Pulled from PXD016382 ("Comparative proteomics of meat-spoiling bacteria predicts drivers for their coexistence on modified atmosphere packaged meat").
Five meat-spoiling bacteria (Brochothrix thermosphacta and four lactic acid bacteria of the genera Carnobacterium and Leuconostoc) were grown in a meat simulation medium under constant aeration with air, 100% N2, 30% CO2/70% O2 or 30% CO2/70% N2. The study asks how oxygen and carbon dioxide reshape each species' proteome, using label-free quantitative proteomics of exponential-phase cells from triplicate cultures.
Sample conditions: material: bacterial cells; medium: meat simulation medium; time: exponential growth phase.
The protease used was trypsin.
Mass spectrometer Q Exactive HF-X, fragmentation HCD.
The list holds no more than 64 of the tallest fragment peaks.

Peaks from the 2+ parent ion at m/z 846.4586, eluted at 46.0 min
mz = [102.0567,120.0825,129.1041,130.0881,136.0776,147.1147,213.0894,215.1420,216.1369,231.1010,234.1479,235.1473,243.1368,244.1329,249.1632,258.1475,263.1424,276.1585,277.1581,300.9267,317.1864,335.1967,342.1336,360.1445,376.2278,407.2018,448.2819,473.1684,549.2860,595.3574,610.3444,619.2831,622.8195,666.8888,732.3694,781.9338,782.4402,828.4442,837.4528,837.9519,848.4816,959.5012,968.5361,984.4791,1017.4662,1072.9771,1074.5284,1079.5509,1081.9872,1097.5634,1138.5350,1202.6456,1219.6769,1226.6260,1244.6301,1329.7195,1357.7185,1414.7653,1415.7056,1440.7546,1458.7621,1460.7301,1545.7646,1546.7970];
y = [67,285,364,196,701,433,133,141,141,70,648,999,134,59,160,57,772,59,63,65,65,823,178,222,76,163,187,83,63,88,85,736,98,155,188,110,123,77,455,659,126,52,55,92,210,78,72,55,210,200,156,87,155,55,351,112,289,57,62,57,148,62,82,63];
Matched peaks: 335.1967 = y3; 837.9519 = precursor-H2O²⁺ M+1; 234.1479 = y2; 837.4528 = precursor-H2O²⁺; 147.1147 = y1; 129.1041 = y1-H2O; 1244.6301 = b10; 1357.7185 = b11; 120.0825 = imm(F); 360.1445 = b3; 1097.5634 = b9; 130.0881 = y1-NH3; 448.2819 = y4; 342.1336 = b3-H2O; 666.8888 = y11²⁺; 1219.6769 = y10; 1458.7621 = b12; 216.1369 = y2-H2O; 215.1420 = internal IT; 243.1368 = internal EI; 213.0894 = b2-H2O; 782.4402 = y13²⁺ M+1; 1329.7195 = a11; 781.9338 = y13²⁺; 622.8195 = b10²⁺; 984.4791 = b8; 595.3574 = y5; 610.3444 = y10²⁺; 231.1010 = b2; 102.0567 = a1; 317.1864 = y3-H2O; 549.2860 = b9²⁺; 1440.7546 = b12-H2O; 1226.6260 = b10-H2O; 1079.5509 = b9-H2O
Ranking: {"ETEIPREELFITSK": "99%"}
Modifications: none
Mass error: +14.7 ppm
Bond coverage: 10 of 13
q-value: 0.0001
Organism: Carnobacterium maltaromaticum
Neutral mass: 1690.903 Da
Residues the ladder does not order: P5-E8